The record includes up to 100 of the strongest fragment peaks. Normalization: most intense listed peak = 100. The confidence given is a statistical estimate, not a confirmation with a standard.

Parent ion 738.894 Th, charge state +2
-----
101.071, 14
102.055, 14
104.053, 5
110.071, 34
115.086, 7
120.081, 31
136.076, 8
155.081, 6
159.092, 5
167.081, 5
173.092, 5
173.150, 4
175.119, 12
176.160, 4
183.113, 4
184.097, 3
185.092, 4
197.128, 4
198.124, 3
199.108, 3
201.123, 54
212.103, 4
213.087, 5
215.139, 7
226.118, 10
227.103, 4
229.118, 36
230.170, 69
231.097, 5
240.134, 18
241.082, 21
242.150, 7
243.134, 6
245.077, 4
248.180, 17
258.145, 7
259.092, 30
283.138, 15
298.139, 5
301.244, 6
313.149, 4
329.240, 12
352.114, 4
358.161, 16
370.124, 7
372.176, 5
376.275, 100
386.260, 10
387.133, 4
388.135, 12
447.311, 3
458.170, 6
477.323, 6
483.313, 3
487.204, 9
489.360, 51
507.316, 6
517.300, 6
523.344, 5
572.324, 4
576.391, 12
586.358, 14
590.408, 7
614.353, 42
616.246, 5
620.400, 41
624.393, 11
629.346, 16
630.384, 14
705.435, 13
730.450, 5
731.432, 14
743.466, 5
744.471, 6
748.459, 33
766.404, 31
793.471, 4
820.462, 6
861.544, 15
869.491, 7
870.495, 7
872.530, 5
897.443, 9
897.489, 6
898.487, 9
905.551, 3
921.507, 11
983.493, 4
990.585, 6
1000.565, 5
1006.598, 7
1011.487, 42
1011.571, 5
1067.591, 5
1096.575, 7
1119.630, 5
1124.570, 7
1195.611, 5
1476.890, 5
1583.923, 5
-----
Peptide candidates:
* DLEEEIQMLK(+229.16) (99%)
PTMs: a TMT 6/10/11-plex tag on K10 | Theoretical neutral mass: 1475.7744 Da | Species: Homo sapiens
Peak labels:
y1: 376.275
y2: 489.360
y3: 620.400
y4: 748.459
y5: 861.544
y6: 990.585
y7: 1119.630
b2: 229.118
b3: 358.161
b4: 487.204
b5: 616.246
y4-H2O: 730.450
y4-NH3: 731.432
a2: 201.123
int(EEE-H2O): 370.124
int(LEE): 372.176
int(EEE): 388.135
immonium Q: 101.071
immonium E: 102.055
immonium M: 104.053
cleaved tag: 230.170

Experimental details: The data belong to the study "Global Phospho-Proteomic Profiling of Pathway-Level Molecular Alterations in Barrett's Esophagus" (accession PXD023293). Species: Homo sapiens. Sample conditions: material: esophageal biopsy; multiplexed: Barrett's esophagus, paired adjacent normal and non-Barrett's control biopsies. The peptides result from digestion with trypsin. Measured on Q Exactive HF-X. These are deconvoluted peaks, so an ion of higher charge, the precursor included, can appear at its 1+ m/z.